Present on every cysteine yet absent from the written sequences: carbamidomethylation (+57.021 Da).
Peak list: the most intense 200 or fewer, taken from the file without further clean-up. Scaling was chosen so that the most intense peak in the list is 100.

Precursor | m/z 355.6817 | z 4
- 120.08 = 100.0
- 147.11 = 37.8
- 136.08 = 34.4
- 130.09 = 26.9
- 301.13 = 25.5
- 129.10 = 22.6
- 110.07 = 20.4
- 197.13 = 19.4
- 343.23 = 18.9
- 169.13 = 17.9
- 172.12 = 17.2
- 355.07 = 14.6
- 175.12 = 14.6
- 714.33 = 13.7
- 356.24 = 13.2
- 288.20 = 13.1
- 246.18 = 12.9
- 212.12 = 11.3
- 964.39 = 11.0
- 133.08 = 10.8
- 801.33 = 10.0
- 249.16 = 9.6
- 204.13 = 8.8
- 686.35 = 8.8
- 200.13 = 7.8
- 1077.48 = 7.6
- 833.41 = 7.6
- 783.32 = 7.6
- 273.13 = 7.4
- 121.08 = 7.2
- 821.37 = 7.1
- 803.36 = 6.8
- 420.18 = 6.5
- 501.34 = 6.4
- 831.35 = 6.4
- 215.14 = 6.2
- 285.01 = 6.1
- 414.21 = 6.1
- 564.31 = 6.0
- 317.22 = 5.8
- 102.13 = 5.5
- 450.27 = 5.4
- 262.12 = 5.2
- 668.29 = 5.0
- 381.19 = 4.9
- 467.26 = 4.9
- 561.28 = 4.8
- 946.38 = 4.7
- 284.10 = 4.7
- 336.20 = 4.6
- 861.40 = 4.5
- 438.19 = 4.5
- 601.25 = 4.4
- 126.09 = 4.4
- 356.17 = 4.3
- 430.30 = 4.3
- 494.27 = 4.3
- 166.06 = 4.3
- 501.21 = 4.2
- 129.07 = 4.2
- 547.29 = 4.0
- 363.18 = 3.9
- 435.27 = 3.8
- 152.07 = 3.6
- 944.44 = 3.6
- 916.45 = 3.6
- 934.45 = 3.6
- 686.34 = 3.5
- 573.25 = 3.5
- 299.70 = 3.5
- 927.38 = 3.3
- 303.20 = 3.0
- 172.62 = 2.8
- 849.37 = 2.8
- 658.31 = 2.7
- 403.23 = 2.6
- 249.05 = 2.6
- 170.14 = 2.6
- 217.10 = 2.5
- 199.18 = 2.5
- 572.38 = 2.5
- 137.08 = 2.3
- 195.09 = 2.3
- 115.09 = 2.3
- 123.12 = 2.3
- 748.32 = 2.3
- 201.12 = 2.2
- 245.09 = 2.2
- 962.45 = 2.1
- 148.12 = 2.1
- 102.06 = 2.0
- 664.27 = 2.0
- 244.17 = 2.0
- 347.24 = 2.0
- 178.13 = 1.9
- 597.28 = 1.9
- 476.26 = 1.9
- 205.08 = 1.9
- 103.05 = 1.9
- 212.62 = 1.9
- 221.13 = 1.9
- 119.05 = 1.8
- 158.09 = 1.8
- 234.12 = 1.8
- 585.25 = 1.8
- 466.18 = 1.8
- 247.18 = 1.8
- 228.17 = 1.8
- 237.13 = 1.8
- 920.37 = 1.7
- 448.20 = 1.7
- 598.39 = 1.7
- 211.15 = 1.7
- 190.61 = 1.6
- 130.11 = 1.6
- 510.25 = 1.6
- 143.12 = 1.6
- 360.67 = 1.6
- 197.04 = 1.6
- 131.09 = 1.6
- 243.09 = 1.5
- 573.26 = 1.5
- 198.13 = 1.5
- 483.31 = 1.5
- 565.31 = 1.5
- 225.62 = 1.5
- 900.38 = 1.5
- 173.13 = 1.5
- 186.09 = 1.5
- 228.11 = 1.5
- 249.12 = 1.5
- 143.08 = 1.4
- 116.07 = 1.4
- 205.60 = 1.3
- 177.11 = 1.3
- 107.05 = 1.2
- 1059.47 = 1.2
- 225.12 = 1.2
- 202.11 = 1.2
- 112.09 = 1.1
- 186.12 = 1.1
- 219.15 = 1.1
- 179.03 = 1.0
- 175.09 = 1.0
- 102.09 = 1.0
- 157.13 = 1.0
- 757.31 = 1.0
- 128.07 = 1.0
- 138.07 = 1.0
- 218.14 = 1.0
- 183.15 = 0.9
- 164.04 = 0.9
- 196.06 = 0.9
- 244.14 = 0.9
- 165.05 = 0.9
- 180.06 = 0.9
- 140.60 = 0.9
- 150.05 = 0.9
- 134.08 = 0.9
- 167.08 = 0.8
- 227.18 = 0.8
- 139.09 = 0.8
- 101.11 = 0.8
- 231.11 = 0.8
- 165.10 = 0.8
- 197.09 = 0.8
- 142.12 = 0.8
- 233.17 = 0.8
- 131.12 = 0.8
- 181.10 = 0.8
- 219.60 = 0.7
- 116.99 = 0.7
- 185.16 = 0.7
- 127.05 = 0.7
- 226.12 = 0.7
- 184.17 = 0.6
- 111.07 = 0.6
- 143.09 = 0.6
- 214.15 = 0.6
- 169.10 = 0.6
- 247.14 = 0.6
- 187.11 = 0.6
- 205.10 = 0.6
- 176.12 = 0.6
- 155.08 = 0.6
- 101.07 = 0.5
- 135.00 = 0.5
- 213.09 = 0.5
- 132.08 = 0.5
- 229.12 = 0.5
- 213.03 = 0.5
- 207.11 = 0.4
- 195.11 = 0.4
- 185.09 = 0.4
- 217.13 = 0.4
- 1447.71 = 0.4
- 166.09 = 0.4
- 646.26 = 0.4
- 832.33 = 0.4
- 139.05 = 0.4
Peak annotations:
147.11	y1
246.18	y2
343.23	y3
172.12	y3 2+
414.21	b3
714.33	b5
861.40	b6
962.45	b7
1077.48	b8
129.10	y1-H2O
130.09	y1-NH3
228.17	y2-H2O
944.44	b7-H2O
1059.47	b8-H2O
249.16	a2
686.34	a5
833.41	a6
934.45	a7
169.13	internal-PV-CO
185.09	internal-DP-CO
197.13	internal-PV
213.09	internal-DP
221.13	internal-FT-CO
231.11	internal-FT-H2O
249.12	internal-FT
273.13	internal-YH-CO
301.13	internal-YH
438.19	internal-HYH
448.20	internal-YHF
501.21	internal-HFTD
585.25	internal-HYHF
601.25	internal-YHYH
101.11	immonium K
110.07	immonium H
120.08	immonium F
136.08	immonium Y
111.07	immonium H isotope
121.08	immonium F isotope
130.11	y1-H2O isotope
131.09	y1-NH3 isotope
137.08	immonium Y isotope
148.12	y1 isotope
170.14	internal-PV-CO isotope
172.62	y3 2+ isotope
198.13	internal-PV isotope
247.18	y2 isotope
Best hit: LYHYHFTDPVK [very high]
Precursor mass error: -0.4 ppm
Matched intensity: 52%
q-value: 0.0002
Protein: Lipase maturation factor (lmf2b, F1Q4Q4)
Residues: 555-565
Protein's organism: Danio rerio
Precursor neutral mass: 1418.698 Da
Residues the ladder does not order: L1-H3, Y4-H5

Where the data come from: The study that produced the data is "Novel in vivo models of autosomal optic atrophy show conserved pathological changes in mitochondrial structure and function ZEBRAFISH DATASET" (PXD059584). organism=Danio rerio. Conditions of this sample: material: larval heads. The enzyme used for digestion was trypsin. These spectra were measured on Q Exactive. These are deconvoluted peaks, so an ion of higher charge, the precursor included, can appear at its 1+ m/z.